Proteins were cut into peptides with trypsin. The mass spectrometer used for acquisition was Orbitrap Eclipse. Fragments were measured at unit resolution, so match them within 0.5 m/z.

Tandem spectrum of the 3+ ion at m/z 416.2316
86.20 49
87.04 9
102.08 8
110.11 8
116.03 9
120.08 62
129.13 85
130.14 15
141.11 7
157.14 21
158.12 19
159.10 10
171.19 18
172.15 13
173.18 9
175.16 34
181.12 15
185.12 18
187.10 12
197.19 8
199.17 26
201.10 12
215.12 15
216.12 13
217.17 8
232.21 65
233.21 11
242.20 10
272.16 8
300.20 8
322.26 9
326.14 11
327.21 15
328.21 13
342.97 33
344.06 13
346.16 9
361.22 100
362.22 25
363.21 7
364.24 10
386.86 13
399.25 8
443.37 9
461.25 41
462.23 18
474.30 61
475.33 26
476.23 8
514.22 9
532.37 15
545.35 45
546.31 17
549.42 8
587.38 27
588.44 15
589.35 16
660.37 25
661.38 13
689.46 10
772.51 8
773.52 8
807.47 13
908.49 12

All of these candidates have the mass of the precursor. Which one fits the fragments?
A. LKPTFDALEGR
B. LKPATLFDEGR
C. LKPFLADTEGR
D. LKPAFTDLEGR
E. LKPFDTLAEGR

Option A, LKPTFDALEGR. A count of matched b and y ions gives 14 for A, 8 for B, 9 for C, 12 for D and 9 for E.

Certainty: 99%
Interpreted peaks: L/I immonium at 86.20 | F immonium at 120.08 | y1-H2O at 157.14 | y1 at 175.16 | y3^2 at 181.12 | y2-NH3 at 215.12 | y2 at 232.21 | b2 at 242.20 | b6-H2O^2 at 342.97 | y3 at 361.22 | y3 iso1 at 362.22 | y4 at 474.30 | y4 iso1 at 475.33 | y5 at 545.35 | y5 iso1 at 546.31 | b5 at 587.38 | y6 at 660.37 | y6 iso1 at 661.38 | b7 at 773.52 | y7 at 807.47 | y8 at 908.49